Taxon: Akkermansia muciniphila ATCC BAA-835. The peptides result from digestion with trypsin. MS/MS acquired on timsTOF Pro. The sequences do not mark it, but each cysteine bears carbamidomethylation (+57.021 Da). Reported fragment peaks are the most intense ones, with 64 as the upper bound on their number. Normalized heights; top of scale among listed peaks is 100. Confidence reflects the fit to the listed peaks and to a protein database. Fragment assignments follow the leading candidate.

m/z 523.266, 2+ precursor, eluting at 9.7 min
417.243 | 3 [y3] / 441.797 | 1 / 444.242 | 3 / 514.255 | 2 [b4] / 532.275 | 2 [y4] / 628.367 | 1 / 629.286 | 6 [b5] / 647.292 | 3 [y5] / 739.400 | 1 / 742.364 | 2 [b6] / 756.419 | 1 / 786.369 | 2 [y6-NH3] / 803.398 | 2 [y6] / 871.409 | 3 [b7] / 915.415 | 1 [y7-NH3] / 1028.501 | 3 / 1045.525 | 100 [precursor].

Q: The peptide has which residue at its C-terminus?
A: Arginine, symbol R.

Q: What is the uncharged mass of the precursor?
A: The expression (m/z − 1.00728) × 2 evaluates to 1044.517 Da.

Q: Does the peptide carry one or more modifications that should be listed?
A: No, nothing to report.

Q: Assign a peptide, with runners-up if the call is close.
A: LERDDLER (very strong)

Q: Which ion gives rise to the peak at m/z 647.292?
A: The ion y5 accounts for m/z 647.292: the last 5 residues (DDLER), charge 1+.

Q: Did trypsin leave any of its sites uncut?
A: Missed cleavages: 1; C-terminal to R3.

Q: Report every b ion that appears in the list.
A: b4, b5, b6 and b7.